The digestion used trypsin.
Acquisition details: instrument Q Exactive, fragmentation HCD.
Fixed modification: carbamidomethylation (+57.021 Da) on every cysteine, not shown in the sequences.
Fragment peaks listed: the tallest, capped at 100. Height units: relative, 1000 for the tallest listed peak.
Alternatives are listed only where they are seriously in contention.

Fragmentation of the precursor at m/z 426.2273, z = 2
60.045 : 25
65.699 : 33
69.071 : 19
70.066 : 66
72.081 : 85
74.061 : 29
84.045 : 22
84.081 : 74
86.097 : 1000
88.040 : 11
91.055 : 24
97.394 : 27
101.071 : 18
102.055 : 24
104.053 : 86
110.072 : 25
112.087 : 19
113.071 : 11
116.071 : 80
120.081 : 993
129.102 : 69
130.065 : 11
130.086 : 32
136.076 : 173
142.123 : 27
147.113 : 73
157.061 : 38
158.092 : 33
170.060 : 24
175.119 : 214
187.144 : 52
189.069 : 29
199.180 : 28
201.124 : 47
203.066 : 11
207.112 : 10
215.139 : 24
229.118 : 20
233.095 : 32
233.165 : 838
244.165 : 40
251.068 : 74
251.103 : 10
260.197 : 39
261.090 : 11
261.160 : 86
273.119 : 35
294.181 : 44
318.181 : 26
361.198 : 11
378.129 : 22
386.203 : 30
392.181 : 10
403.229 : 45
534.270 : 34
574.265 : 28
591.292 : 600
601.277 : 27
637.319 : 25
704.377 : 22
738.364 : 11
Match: FLGMEVR (98%)
Modified residues: none
Calculated mass: 850.4371 Da
Precursor mass error: +3.4 ppm
Share of listed intensity explained: 76%
Bonds covered: 5 of 6
Measured neutral mass: 850.440 Da
Peak assignments:
72.08: immonium V
84.05: immonium E-H2O
86.10: immonium L/I
102.06: immonium E
104.05: immonium M
112.09: immonium R-NH3
120.08: immonium F
158.09: y1-NH3
175.12: y1
189.07: int GM
201.12: int EV-CO
229.12: int EV
233.10: int ME-CO
233.17: a2
261.09: int ME
261.16: b2
318.18: b3
386.20: y3-NH3
403.23: y3
534.27: y4
574.27: y5-NH3
591.29: y5
704.38: y6